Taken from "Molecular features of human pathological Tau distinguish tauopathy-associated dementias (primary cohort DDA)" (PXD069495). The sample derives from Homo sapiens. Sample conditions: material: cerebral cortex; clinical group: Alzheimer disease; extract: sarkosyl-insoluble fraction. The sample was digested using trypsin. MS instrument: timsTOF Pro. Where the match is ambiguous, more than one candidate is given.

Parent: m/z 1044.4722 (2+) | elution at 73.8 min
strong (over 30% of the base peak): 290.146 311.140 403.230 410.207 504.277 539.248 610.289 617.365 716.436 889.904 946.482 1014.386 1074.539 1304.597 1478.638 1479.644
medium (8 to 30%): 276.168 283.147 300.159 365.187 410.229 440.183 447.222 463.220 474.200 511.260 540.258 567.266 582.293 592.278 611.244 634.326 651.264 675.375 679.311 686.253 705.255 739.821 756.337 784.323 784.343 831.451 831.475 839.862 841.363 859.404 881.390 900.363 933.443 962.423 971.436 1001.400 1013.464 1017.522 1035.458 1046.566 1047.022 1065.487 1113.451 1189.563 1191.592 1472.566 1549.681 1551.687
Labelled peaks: y2 290.146; y3 403.230; y4 504.277; y5 617.365; y6 716.436; y7 831.451; y8 946.482; y9 1017.522; y10 1074.539; y11 1189.563; y12 1304.597; y13 1478.638; y13 2+ 739.821; y14 1549.681; y15 2+ 839.862; b2 311.140; b3 410.207; b4 539.248; b5 610.289; b6 784.343; b8 1014.386; y17-NH3 2+ 962.423; b5-H2O 592.278; a2 283.147; a5 582.293; a6 756.337; precursor-H2O 2+ 1035.458; int(YVEA) 463.220; int(VEAC[Propionamide]) 474.200; y13 iso1 1479.644
Call: FYVEAC[Propionamide]DDGADDVLTIDR
ID confidence: 99%
Molecular formula: C89H134N22O34S | Precursor mass error: +6.9 ppm | Explained intensity: 75% | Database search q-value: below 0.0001 | From protein: Phosphatidylinositol-3-phosphatase SAC1 (SACM1L, Q9NTJ5) | Neutral mass: 2086.930 Da | Order not fixed by the main ion series: F1-Y2, D17-R18